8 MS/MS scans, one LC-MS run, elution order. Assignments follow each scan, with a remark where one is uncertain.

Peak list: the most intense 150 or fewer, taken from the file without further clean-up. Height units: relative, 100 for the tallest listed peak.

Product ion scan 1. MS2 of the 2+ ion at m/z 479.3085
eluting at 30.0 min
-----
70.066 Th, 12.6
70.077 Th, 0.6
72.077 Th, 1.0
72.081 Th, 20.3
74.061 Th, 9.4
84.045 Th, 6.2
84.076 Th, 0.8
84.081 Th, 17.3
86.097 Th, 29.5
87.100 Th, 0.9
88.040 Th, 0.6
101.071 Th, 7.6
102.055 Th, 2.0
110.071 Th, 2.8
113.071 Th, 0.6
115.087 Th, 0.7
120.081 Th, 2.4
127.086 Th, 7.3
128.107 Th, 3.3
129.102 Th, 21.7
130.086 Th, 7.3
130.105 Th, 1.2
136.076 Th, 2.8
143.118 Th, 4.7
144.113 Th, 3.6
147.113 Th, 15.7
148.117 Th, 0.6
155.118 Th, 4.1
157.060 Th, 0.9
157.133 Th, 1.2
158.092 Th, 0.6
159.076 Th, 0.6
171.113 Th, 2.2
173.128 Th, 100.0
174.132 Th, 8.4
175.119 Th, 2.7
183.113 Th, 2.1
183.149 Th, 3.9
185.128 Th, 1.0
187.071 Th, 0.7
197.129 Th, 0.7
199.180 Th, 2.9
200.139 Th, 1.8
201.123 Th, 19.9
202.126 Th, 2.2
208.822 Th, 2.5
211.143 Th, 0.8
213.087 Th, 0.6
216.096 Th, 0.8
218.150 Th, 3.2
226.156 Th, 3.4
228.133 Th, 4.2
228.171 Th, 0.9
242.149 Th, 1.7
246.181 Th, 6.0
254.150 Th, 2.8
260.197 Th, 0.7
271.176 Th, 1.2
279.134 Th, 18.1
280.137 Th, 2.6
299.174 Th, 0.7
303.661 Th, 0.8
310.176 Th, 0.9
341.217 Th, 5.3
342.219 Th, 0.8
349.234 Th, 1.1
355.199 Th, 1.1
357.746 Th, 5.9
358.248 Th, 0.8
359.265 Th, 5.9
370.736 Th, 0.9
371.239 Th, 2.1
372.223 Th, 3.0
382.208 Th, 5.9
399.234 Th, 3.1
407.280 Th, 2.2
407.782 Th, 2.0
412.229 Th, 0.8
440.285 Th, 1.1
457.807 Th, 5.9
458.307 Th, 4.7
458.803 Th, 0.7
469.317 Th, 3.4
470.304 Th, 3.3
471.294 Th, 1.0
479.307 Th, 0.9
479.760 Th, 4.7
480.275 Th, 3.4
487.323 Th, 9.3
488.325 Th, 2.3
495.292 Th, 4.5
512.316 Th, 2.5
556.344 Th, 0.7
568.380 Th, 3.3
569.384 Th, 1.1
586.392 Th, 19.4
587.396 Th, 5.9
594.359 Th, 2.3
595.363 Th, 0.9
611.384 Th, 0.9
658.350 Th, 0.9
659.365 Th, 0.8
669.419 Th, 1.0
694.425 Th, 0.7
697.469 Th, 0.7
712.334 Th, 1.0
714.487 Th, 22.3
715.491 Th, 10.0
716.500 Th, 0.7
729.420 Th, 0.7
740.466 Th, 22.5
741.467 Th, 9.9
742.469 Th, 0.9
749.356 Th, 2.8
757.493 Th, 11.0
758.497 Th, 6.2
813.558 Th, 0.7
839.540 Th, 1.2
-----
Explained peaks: 173.128 -> a2, 86.097 -> immonium L/I, 740.466 -> y6-17, 129.102 -> y1-18, 72.081 -> immonium V, 201.123 -> b2, 586.392 -> y5, 84.081 -> immonium K-17, 147.113 -> y1, 757.493 -> y6, 741.467 -> y6-17 isotope, 74.061 -> a1, 487.323 -> y4, 174.132 -> a2 isotope, 101.071 -> immonium Q, 130.086 -> y1-17, 758.497 -> y6 isotope, 84.045 -> immonium Q-17, 246.181 -> y2, 359.265 -> y3, 587.396 -> y5 isotope, 341.217 -> internal VQL, 228.133 -> internal VQ, 470.304 -> prec-18(2+), 399.234 -> internal K[Carbamyl]VQ, 372.223 -> b3, 512.316 -> internal K[Carbamyl]VQL, 488.325 -> y4 isotope, 202.126 -> b2 isotope, 183.113 -> b2-18, 200.139 -> internal VQ-28, 242.149 -> internal QL, 271.176 -> internal VK[Carbamyl], 839.540 -> y7-17, 130.105 -> y1-18 isotope, 355.199 -> b3-17, 440.285 -> internal VQLV, 471.294 -> b4, 479.307 -> prec(2+), 228.171 -> y2-18, 370.736 -> y6-17(2+), 87.100 -> immonium L/I isotope, 742.469 -> y6-17 2nd isotope, 342.219 -> internal VQL isotope, 694.425 -> b6-18, 148.117 -> y1 isotope
Interpretation: TVK[Carbamyl]VQLVK (confidence 0.90)
Formula: C43H80N12O12; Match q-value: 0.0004; Stretches of unproven order: T1-V2

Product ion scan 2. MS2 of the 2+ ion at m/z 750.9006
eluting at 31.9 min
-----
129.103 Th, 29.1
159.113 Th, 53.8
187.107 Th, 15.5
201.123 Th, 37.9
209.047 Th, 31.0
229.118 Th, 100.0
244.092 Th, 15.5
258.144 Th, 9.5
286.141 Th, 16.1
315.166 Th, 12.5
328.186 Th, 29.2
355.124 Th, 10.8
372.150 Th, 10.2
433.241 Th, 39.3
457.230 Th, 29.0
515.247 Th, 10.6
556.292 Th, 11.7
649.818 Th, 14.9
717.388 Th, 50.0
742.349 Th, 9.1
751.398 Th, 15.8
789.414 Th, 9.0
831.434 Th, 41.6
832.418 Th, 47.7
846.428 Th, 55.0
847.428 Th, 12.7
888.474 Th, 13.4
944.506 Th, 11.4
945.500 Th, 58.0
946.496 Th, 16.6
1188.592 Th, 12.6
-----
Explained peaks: 229.118 -> b2, 945.500 -> y8, 846.428 -> y7, 201.123 -> a2, 328.186 -> b3, 129.103 -> y1-18, 457.230 -> b4, 946.496 -> y8 isotope, 286.141 -> internal E[Carbamidomethyl]V, 847.428 -> y7 isotope, 556.292 -> b5, 515.247 -> internal TQE[Carbamidomethyl]V, 258.144 -> y2-17, 789.414 -> y6
Interpretation: VEVEVVGTQE[Carbamidomethyl]VQK (confidence 0.65) or another sequence or form (confidence 0.35)

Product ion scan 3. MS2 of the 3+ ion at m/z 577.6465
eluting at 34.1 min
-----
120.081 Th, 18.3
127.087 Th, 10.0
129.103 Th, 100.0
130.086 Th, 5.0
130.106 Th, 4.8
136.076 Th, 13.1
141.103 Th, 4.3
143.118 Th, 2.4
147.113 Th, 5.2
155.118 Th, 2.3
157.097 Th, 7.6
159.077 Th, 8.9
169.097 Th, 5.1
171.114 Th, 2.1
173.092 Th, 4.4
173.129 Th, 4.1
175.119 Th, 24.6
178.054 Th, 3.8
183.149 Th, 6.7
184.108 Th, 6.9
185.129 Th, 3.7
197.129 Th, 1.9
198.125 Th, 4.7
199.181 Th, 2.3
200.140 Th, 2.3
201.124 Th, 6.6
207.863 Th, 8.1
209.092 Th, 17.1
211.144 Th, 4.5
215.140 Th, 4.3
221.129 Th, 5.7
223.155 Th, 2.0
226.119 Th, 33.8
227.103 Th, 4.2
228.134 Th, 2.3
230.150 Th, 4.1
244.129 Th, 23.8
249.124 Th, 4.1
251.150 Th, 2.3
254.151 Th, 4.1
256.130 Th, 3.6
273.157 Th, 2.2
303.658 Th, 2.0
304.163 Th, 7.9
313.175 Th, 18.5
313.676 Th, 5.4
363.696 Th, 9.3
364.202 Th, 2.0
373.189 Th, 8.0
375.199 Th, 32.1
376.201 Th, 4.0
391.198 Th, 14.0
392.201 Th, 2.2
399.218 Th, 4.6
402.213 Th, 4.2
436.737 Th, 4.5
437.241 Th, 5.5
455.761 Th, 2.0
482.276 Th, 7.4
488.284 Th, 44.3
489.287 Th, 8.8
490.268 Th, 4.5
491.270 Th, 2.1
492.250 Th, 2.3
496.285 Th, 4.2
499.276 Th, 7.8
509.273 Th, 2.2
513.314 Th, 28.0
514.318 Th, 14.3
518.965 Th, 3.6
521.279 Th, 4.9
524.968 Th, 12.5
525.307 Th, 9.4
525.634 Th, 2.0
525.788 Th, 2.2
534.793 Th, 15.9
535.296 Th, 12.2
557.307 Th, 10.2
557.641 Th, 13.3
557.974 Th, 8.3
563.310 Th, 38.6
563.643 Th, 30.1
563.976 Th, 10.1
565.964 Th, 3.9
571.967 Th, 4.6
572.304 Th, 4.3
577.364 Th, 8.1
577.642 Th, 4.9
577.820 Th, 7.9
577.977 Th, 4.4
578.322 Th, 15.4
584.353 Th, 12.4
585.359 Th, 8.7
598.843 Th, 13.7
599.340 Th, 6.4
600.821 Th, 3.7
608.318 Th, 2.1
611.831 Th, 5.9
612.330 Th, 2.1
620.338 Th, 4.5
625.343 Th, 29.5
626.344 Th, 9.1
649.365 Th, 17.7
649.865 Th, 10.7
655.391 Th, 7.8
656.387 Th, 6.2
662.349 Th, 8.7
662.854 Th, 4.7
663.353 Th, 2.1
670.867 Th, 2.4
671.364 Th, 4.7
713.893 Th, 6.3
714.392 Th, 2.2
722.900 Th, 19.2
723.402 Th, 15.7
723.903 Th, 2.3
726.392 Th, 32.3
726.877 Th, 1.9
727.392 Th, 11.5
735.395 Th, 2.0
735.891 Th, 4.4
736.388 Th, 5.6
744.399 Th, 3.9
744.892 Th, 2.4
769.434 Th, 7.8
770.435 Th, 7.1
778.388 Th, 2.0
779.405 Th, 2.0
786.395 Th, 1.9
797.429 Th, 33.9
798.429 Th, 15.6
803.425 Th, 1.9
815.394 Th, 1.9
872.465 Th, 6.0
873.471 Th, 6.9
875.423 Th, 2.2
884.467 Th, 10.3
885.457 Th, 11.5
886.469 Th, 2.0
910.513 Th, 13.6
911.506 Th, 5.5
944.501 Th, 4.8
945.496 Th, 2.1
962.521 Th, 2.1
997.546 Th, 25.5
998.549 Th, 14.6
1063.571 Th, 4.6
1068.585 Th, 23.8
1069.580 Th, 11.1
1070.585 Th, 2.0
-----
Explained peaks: 488.284 -> y4, 797.429 -> y7, 226.119 -> b2-18, 726.392 -> y6, 375.199 -> y3, 625.343 -> y5, 997.546 -> y9, 175.119 -> y1, 244.129 -> b2, 1068.585 -> y10, 313.175 -> y5(2+), 120.081 -> immonium F, 534.793 -> y10(2+), 798.429 -> y7 isotope, 998.549 -> y9 isotope, 391.198 -> b3, 910.513 -> y8, 535.296 -> y10(2+) isotope, 727.392 -> y6 isotope, 1069.580 -> y10 isotope, 363.696 -> y6(2+), 626.344 -> y5 isotope, 159.077 -> internal AS, 489.287 -> y4 isotope, 662.349 -> y12-17(2+), 373.189 -> b3-18, 304.163 -> y2, 499.276 -> y9(2+), 201.124 -> internal SL, 611.831 -> y11-17(2+), 221.129 -> internal FT-28, 736.388 -> y13-17(2+) isotope, 313.676 -> y5(2+) isotope, 577.642 -> prec(3+), 662.854 -> y12-17(2+) isotope, 399.218 -> y7(2+), 571.967 -> prec-17(3+), 490.268 -> y9-18(2+), 620.338 -> y11(2+), 173.092 -> internal AT, 577.977 -> prec(3+) isotope, 735.891 -> y13-17(2+), 572.304 -> prec-17(3+) isotope, 227.103 -> b2-17, 173.129 -> internal SL-28, 249.124 -> internal FT, 376.201 -> y3 isotope, 744.399 -> y13(2+), 185.129 -> internal LA, 670.867 -> y12(2+), 492.250 -> b4, 251.150 -> internal HI, 392.201 -> b3 isotope, 525.788 -> y10-18(2+), 273.157 -> internal TK[Carbamyl], 608.318 -> y5-17, 663.353 -> y12-17(2+) 2nd isotope, 612.330 -> y11-17(2+) isotope, 455.761 -> y8(2+), 735.395 -> y13-18(2+), 1070.585 -> y10 2nd isotope, 223.155 -> internal HI-28
Interpretation: DKFTK[Carbamyl]ASLATHIAER (confidence 0.90)
Formula: C75H123N23O24; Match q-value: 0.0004; Stretches of unproven order: D1-K2

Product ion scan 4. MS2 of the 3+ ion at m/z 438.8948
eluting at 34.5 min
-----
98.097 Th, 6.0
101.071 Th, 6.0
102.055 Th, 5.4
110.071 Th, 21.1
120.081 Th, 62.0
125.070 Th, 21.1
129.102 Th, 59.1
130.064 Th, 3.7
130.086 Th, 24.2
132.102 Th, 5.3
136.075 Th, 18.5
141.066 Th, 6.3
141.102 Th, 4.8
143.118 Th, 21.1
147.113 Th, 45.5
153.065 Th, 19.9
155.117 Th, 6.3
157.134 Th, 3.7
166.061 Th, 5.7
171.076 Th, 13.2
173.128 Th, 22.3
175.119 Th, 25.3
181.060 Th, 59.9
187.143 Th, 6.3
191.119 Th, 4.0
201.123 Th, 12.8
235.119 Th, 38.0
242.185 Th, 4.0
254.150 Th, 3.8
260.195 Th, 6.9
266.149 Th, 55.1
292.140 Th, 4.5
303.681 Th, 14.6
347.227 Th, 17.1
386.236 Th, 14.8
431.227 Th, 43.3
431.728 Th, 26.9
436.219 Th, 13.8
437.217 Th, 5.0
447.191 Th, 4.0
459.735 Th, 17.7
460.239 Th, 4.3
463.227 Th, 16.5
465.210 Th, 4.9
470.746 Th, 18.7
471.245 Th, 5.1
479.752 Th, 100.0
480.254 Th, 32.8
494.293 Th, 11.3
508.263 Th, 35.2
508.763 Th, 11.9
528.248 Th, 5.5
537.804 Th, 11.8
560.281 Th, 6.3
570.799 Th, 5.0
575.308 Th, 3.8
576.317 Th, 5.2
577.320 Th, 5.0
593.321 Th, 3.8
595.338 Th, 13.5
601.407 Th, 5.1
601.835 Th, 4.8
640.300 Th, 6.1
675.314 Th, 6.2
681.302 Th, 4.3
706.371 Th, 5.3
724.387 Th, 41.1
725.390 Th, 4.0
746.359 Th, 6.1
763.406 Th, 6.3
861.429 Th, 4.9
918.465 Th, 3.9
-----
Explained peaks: 120.081 -> immonium F, 129.102 -> y1-18, 147.113 -> y1, 724.387 -> y6, 508.263 -> y8(2+), 130.086 -> y1-17, 110.071 -> immonium H, 459.735 -> y7(2+), 347.227 -> y3, 595.338 -> y5, 508.763 -> y8(2+) isotope, 494.293 -> y4, 260.195 -> y2, 528.248 -> b9(2+), 102.055 -> a1, 706.371 -> y6-18, 460.239 -> y7(2+) isotope, 725.390 -> y6 isotope, 242.185 -> y2-18, 918.465 -> y7, 593.321 -> y10(2+)
Interpretation: EGLPH[Carbamidomethyl]ETFSLK (confidence 0.50) or [Carbamidomethyl]-EGLPHETFSLK (confidence 0.25) or E[Carbamidomethyl]GLPHETFSLK (confidence 0.05) or another sequence or form (confidence 0.20)

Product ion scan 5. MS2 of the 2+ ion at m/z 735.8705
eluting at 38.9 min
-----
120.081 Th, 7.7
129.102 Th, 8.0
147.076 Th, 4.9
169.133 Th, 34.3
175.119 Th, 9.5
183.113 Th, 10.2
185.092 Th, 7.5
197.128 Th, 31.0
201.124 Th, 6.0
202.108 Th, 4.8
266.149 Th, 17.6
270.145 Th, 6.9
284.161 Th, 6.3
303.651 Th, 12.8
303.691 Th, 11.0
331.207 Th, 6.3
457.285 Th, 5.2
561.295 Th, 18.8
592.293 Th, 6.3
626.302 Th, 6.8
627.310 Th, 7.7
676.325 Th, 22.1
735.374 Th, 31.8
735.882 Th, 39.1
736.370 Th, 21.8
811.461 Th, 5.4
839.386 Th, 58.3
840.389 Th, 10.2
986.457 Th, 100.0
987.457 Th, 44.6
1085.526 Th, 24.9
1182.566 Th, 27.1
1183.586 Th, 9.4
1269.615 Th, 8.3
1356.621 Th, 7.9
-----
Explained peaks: 986.457 -> y8, 839.386 -> y7, 987.457 -> y8 isotope, 169.133 -> internal PV-28, 197.128 -> internal PV, 1182.566 -> y10, 1085.526 -> y9, 676.325 -> y6, 561.295 -> y5, 266.149 -> internal SPV-18, 183.113 -> b2-18, 840.389 -> y7 isotope, 175.119 -> y1, 1269.615 -> y11, 1356.621 -> y12, 120.081 -> immonium F, 185.092 -> internal SP, 270.145 -> b3-18, 626.302 -> y11-18(2+), 284.161 -> internal SPV, 331.207 -> y3, 201.124 -> b2
Interpretation: ISSPVFYDTEGVR as its M+1 isotope (confidence 0.99)
Formula: C66H100N16O22; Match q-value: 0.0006; Stretches of unproven order: T9-E10, G11-V12

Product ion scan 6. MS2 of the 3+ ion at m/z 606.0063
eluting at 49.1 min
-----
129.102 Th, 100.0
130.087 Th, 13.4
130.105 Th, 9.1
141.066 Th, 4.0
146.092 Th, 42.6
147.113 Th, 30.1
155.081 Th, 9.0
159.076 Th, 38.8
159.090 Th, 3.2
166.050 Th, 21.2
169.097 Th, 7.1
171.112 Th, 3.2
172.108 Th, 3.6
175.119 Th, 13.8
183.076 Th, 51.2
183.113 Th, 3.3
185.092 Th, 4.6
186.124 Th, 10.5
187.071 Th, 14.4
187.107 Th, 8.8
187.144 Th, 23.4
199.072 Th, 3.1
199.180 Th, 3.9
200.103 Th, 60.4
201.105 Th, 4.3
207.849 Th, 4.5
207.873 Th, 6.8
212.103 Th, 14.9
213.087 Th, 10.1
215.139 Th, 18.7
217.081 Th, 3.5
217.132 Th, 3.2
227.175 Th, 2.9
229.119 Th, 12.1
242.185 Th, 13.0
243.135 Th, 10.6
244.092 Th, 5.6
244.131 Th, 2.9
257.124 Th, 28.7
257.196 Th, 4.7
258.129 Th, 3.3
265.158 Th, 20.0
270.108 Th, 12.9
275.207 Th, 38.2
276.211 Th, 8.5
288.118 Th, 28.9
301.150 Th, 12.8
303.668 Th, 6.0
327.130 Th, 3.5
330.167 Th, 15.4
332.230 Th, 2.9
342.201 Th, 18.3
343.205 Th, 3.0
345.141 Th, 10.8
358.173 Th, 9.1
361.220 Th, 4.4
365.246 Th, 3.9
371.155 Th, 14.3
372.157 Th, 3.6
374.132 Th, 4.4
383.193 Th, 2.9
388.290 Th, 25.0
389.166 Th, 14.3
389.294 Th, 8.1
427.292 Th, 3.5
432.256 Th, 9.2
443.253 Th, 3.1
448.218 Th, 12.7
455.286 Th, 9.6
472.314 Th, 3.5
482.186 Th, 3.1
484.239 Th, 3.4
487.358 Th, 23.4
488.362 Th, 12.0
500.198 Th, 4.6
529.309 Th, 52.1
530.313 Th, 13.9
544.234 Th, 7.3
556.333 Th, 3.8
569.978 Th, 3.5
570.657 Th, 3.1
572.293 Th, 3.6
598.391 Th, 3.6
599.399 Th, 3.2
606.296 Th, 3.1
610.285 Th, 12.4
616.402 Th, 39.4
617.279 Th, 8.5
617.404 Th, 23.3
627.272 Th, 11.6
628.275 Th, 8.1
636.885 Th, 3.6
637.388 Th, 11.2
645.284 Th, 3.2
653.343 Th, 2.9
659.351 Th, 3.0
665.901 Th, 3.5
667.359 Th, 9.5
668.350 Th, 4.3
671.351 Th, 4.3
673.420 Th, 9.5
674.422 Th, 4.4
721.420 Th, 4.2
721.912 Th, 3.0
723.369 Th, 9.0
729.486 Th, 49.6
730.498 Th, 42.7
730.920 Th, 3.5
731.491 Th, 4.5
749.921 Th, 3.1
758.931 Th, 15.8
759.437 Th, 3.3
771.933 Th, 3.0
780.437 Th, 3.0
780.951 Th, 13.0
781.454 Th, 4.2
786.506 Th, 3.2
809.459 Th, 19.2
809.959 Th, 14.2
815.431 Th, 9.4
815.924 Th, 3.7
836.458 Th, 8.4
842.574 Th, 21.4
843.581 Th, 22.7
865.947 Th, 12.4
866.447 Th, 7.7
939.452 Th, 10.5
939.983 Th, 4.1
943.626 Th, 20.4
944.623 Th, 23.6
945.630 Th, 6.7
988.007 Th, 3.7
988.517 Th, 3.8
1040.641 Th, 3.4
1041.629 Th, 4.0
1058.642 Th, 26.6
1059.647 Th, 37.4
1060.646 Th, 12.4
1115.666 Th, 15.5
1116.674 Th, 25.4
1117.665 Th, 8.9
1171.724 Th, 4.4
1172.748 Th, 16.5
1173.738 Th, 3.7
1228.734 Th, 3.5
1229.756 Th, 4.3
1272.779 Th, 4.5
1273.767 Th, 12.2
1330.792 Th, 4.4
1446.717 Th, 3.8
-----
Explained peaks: 129.102 -> y1-18, 200.103 -> b2, 183.076 -> b2-17, 729.486 -> y6, 616.402 -> y5, 275.207 -> y2, 147.113 -> y1, 1058.642 -> y9, 388.290 -> y3, 944.623 -> y8 isotope, 487.358 -> y4, 617.404 -> y5 isotope, 843.581 -> y7 isotope, 842.574 -> y7, 943.626 -> y8, 342.201 -> internal LEV, 330.167 -> internal TLD, 130.087 -> y1-17, 301.150 -> b3, 488.362 -> y4 isotope, 627.272 -> b6-18, 345.141 -> internal TGE[Carbamidomethyl], 455.286 -> internal LLEV, 130.105 -> y1-18 isotope, 358.173 -> b4, 276.211 -> y2 isotope, 628.275 -> b6-18 isotope, 389.294 -> y3 isotope, 544.234 -> b5, 945.630 -> y8 2nd isotope, 257.196 -> y2-18, 1272.779 -> y11, 1171.724 -> y10, 201.105 -> b2 isotope, 721.420 -> y12-17(2+), 1041.629 -> y9-17, 365.246 -> y6(2+), 636.885 -> y11(2+), 598.391 -> y5-18, 172.108 -> a2, 472.314 -> y8(2+), 327.130 -> internal TGE[Carbamidomethyl]-18, 1040.641 -> y9-18, 645.284 -> b6, 443.253 -> internal LDTL, 749.921 -> y13-17(2+), 343.205 -> internal LEV isotope
Interpretation: AQTGE[Carbamidomethyl]TLDTLLEVIKK (confidence 0.70) or another sequence or form (confidence 0.30)

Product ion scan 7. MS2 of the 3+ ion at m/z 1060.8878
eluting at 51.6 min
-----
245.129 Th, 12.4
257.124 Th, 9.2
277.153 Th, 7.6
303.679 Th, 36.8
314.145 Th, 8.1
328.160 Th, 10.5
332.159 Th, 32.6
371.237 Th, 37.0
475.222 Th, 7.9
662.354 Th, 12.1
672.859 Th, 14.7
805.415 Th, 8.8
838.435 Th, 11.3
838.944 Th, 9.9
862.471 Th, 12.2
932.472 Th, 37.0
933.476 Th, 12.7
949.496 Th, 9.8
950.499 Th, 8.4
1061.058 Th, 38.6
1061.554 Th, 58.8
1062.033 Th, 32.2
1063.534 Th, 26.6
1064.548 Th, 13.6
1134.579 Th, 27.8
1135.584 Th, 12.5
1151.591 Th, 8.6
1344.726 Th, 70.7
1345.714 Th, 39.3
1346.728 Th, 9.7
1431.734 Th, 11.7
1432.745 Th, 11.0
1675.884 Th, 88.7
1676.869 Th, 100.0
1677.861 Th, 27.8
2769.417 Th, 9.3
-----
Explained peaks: 1675.884 -> y15, 1344.726 -> y12, 371.237 -> y3, 932.472 -> b8, 332.159 -> internal PFS, 1134.579 -> y10, 1063.534 -> y9, 672.859 -> y12(2+), 933.476 -> b8 isotope, 1135.584 -> y10 isotope, 245.129 -> b2-18, 862.471 -> y7, 662.354 -> y5, 1431.734 -> y13, 838.435 -> y15(2+), 1432.745 -> y13 isotope, 328.160 -> internal QAQ, 838.944 -> y15(2+) isotope, 949.496 -> y8, 257.124 -> internal QQ, 950.499 -> y8 isotope, 314.145 -> internal PFS-18, 475.222 -> b4-17
Interpretation: VYTQAQQIFAQQVPFSPIANSTVYQPVR (confidence 0.60) or IYTQAQQVFAQQVPFSPIANSTVYQPVR (confidence 0.30)

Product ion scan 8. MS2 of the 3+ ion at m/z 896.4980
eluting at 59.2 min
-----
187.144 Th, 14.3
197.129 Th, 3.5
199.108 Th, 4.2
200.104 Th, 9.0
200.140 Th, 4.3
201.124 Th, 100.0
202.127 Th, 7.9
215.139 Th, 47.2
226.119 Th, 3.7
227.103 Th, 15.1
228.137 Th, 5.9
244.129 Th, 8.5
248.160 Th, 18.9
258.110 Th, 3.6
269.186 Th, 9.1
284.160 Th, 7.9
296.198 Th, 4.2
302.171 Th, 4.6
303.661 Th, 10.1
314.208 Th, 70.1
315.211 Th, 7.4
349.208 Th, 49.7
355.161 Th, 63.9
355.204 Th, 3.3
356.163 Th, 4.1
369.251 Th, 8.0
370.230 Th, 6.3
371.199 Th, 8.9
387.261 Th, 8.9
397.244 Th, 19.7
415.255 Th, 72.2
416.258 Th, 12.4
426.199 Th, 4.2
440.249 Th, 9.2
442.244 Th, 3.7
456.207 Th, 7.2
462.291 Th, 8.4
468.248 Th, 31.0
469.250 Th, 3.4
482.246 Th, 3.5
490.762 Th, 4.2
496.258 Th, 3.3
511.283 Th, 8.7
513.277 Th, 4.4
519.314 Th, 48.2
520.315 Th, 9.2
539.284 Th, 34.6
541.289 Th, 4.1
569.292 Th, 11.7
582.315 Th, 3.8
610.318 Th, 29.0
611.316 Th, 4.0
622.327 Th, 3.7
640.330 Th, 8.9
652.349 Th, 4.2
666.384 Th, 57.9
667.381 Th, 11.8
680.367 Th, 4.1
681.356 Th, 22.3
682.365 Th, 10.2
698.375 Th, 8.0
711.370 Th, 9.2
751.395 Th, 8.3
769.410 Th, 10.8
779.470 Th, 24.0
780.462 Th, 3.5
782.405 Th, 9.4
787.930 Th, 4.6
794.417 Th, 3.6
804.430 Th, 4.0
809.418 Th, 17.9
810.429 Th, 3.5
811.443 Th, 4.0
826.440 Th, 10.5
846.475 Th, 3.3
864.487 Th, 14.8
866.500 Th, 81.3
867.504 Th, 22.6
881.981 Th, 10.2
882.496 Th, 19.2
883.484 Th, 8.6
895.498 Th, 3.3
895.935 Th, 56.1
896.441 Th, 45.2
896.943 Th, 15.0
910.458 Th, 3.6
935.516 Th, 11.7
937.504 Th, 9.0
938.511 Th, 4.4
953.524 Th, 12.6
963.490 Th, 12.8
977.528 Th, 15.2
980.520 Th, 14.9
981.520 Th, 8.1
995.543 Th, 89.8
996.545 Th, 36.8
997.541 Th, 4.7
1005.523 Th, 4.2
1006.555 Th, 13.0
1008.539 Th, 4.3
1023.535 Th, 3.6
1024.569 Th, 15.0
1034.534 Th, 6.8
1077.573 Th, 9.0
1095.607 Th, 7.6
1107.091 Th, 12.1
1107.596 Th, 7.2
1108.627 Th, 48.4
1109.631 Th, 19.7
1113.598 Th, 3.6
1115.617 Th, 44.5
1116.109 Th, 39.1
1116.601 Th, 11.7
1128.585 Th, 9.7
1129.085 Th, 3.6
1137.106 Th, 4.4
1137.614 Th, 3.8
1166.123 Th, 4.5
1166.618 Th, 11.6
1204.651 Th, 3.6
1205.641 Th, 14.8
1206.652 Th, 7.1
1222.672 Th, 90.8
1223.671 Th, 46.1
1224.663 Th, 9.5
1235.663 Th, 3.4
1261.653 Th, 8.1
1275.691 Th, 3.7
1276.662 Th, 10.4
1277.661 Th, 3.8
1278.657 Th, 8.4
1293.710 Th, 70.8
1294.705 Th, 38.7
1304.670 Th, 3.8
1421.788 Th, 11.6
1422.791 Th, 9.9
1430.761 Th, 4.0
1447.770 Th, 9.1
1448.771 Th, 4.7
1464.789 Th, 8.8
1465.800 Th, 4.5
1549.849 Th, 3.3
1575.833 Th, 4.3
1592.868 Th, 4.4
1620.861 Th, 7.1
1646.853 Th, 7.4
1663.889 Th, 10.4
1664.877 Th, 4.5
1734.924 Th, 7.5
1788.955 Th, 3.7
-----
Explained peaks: 201.124 -> b2, 1222.672 -> y11, 995.543 -> y9, 866.500 -> y8, 415.255 -> b4, 1293.710 -> y12, 314.208 -> b3, 355.161 -> internal PEQ, 666.384 -> y6, 349.208 -> y3, 1108.627 -> y10, 519.314 -> y5, 215.139 -> internal LT, 1223.671 -> y11 isotope, 1294.705 -> y12 isotope, 996.545 -> y9 isotope, 539.284 -> internal PEQIA, 468.248 -> internal PEQI, 610.318 -> internal PEQIAA, 779.470 -> y7, 867.504 -> y8 isotope, 397.244 -> b4-18, 1109.631 -> y10 isotope, 882.496 -> b8, 248.160 -> y2, 977.528 -> y9-18, 227.103 -> internal PE, 1024.569 -> b10, 864.487 -> b8-18, 187.144 -> internal LT-28, 1006.555 -> b10-18, 953.524 -> b9, 416.258 -> b4 isotope, 935.516 -> b9-18, 769.410 -> b7, 1663.889 -> y15, 1224.663 -> y11 2nd isotope, 520.315 -> y5 isotope, 200.104 -> internal AQ, 387.261 -> a4, 462.291 -> y4, 751.395 -> b7-18, 202.127 -> b2 isotope, 1095.607 -> b11, 315.211 -> b3 isotope, 456.207 -> internal TPEQ, 997.541 -> y9 2nd isotope, 787.930 -> y14-18(2+), 1137.106 -> y21(2+), 1592.868 -> y14, 1575.833 -> y14-17, 296.198 -> b3-18, 199.108 -> internal TP, 356.163 -> internal PEQ isotope, 611.316 -> internal PEQIAA isotope, 1137.614 -> y21(2+) isotope, 1275.691 -> y12-18, 442.244 -> internal AAQK[Carbamyl], 1788.955 -> y17-17, 1204.651 -> y11-18, 1113.598 -> b21(2+), 258.110 -> internal EQ, 197.129 -> internal LT-18, 469.250 -> internal PEQI isotope, 1235.663 -> y23-17(2+)
Interpretation: SLLTPEQIAAAQK[Carbamyl]ANLESLFGLTTK (confidence 0.90)
Formula: C119H199N31O39; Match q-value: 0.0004; Stretches of unproven order: S1-L2, P5-Q7, Q12-K13, T24-K25

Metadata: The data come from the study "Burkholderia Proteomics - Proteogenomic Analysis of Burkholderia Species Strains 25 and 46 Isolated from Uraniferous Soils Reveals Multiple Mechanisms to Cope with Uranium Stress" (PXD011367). The origin of the sample is Burkholderia sp. H5.7(2011). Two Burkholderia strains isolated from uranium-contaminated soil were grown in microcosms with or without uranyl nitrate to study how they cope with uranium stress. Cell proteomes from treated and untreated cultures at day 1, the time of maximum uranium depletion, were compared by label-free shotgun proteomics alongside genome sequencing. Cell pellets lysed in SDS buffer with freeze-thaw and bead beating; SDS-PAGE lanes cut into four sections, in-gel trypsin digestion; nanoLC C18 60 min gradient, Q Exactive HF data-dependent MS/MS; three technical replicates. Recorded for this sample: strain: SRS-46; genome: SAMN08567954; material: cells; treatment: uranyl nitrate; dose: 1000 µM uranium; time: 1 day; medium: 4 M medium with 0.04% yeast extract. The proteins had been digested by trypsin.